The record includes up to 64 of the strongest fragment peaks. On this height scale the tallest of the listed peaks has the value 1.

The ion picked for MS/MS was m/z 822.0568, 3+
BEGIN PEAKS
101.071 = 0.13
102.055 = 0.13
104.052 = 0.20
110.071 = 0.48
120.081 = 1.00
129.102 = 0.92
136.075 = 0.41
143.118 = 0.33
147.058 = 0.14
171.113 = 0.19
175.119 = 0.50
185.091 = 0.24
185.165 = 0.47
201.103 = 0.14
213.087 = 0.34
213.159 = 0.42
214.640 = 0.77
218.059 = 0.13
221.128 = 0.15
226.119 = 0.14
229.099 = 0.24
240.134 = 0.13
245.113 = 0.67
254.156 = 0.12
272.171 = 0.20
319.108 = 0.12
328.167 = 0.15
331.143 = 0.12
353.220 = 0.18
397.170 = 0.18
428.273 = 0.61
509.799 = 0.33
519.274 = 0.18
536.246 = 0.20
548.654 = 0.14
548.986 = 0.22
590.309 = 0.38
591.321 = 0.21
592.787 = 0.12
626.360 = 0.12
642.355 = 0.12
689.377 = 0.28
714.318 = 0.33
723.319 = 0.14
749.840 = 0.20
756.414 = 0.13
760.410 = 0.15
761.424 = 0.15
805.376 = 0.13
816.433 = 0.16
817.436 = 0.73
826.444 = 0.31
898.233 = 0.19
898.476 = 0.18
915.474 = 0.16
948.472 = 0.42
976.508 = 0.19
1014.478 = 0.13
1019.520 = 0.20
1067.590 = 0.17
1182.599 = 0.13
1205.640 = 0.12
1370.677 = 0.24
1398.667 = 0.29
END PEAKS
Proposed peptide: MNSHFHFLGICGTAMGAVAAAMAR - very likely
Mods: none | Molecular formula: C106H166N32O28S4 | Calculated monoisotopic mass: 2463.1432 Da | Mass error: +2.2 ppm | Share of listed intensity explained: 34% | From protein: UDP-N-acetylmuramate (Amuc_0681, B2UPY3) | Location: 1-24 | Species: Akkermansia muciniphila
Marked peaks: imm(M) = 104.052, imm(H) = 110.071, imm(F) = 120.081, y1 = 175.119, int. GICG = 331.143, y5 = 519.274, b9++ = 536.246, y6 = 590.309, b10++ = 592.787, y7 = 689.377, b13-H2O++ = 714.318, b13++ = 723.319, b14-H2O++ = 749.840, y8 = 760.410, y9 = 817.436, y10 = 948.472, b8 = 1014.478, y11 = 1019.520

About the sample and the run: Source organism: Akkermansia muciniphila ATCC BAA-835. Sample details: strain: MucT (ATCC BAA-835); material: cells; medium: basal medium; treatment: vehicle control; time: 21 h. The protease here was trypsin. Instrument: Orbitrap Exploris 480, HCD.